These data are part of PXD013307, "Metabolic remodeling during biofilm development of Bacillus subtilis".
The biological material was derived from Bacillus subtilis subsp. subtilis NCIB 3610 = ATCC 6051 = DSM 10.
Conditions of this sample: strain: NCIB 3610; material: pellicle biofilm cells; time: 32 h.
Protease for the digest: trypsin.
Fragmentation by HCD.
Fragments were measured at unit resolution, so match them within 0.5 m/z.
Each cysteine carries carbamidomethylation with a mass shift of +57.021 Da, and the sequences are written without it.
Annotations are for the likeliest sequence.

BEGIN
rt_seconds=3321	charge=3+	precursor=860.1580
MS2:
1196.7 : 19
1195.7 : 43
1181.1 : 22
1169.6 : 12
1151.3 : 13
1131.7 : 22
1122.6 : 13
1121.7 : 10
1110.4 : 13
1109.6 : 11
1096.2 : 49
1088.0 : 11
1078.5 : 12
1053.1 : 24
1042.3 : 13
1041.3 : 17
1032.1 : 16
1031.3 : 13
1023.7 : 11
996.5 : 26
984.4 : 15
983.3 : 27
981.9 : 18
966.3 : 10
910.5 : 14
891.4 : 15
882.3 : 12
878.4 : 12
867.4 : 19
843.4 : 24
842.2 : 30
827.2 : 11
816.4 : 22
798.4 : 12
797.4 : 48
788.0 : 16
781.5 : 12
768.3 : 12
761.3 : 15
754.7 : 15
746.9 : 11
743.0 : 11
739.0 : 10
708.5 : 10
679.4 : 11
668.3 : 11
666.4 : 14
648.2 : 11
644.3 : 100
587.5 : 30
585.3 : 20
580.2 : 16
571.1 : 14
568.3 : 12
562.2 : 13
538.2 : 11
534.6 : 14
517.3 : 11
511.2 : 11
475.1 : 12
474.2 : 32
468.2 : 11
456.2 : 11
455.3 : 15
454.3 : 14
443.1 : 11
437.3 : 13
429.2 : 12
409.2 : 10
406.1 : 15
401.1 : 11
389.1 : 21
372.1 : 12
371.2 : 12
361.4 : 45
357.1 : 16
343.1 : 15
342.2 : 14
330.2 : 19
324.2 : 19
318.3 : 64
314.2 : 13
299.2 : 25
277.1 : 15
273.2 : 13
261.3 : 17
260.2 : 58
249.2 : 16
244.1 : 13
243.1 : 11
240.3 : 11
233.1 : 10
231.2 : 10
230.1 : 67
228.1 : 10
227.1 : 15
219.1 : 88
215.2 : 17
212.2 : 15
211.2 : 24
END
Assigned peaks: 260.2 (y2 +KL) | 361.4 (y3 +T) | 474.2 (y4 +L) | 587.5 (y5 +I) | 797.4 (y7 +PI) | 1169.6 (y10 +KDE) | 219.1 (b2 +SM) | 318.3 (b3 +V) | 389.1 (b4 +A) | 517.3 (b5 +Q) | 1195.7 (b11) | 827.2 (b15 2+) | 891.4 (b16 2+ +E) | 996.5 (b18 2+ +PI) | 1053.1 (b19 2+ +I) | 1109.6 (b20 2+ +L) | 371.2 (b4-H2O) | 475.1 (y4 iso1) | 798.4 (y7 iso1) | 1196.7 (b11 iso1)
Shortlist:
- SMVAQVEHTIVITKDEPIILTKL - 0.99
Elemental formula: C116H200N28O35S | Calculated mass: 2577.4452 Da | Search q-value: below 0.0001 | Protein: Methionine aminopeptidase 2 (mapB, O34484) | Location: 227-249 | Observed mass: 2577.452 Da